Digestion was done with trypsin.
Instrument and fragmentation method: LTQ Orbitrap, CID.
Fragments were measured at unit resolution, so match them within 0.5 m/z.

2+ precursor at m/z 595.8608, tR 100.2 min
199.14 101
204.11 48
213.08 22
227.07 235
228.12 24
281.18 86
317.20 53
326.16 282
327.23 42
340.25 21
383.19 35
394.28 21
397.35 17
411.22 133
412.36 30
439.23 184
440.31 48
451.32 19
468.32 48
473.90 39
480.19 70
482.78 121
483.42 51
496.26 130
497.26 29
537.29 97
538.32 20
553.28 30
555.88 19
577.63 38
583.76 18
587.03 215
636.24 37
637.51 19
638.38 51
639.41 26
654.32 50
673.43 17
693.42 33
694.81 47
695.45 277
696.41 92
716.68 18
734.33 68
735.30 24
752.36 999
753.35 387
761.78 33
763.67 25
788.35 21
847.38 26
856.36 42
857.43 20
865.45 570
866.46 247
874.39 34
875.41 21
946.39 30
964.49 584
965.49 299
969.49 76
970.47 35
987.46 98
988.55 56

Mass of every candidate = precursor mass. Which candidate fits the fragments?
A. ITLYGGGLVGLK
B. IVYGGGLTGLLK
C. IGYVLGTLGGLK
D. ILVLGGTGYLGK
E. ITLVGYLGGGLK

D, ILVLGGTGYLGK. Matched b and y ions per candidate: 2 for A, 2 for B, 3 for C, 18 for D and 3 for E.

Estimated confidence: 0.99
Peaks accounted for:
* 204.11 = y2
* 317.20 = y3
* 480.19 = y4
* 537.29 = y5
* 638.38 = y6
* 695.45 = y7
* 752.36 = y8
* 865.45 = y9
* 964.49 = y10
* 482.78 = y10^2+
* 227.07 = b2
* 326.16 = b3
* 439.23 = b4
* 496.26 = b5
* 553.28 = b6
* 654.32 = b7
* 874.39 = b9
* 987.46 = b10
* 734.33 = y8-H2O
* 847.38 = y9-H2O
* 946.39 = y10-H2O
* 693.42 = b8-H2O
* 856.36 = b9-H2O
* 969.49 = b10-H2O
* 199.14 = a2
* 411.22 = a4
* 468.32 = a5
* 587.03 = prec-H2O^2+
* 440.31 = b4 13C
* 497.26 = b5 13C
* 538.32 = y5 13C
* 639.41 = y6 13C
* 696.41 = y7 13C
* 753.35 = y8 13C
* 866.46 = y9 13C
* 875.41 = b9 13C
* 965.49 = y10 13C
* 970.47 = b10-H2O 13C
* 988.55 = b10 13C